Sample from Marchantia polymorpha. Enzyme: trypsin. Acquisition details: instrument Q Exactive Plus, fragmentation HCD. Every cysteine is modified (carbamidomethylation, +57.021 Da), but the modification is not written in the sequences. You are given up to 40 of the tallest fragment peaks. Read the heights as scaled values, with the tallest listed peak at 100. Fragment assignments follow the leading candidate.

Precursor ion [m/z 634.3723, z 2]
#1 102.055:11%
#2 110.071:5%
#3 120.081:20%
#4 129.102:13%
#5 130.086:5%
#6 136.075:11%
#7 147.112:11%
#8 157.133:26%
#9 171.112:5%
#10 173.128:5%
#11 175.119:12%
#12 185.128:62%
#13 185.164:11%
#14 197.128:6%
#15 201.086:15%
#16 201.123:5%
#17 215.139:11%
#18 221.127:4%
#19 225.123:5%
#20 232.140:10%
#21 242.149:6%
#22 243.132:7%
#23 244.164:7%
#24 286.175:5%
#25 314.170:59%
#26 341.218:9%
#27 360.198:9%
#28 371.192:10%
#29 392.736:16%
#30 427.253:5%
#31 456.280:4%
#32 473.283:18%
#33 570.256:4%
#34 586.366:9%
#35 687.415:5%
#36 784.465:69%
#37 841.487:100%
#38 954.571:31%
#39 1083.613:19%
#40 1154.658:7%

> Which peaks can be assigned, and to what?
175.119	y1
232.140	y2
360.198	y3
473.283	y4
586.366	y5
687.415	y6
784.465	y7
392.736	y7^2
841.487	y8
954.571	y9
1083.613	y10
1154.658	y11
185.128	b2
314.170	b3
427.253	b4
157.133	a2
286.175	a3
171.112	internal LG
197.128	internal TI-H2O
201.086	internal AE
215.139	internal TI
225.123	internal EL-H2O
242.149	internal IQ
243.132	internal EL
371.192	internal AELG
456.280	internal TIIQ
102.055	Imm-E

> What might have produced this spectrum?
1) IAELGPTIIQGR: 0.99

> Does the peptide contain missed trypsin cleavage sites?
Zero missed sites.

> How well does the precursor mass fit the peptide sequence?
The calculated m/z equals 634.3721; accordingly, the error equals +0.4 ppm.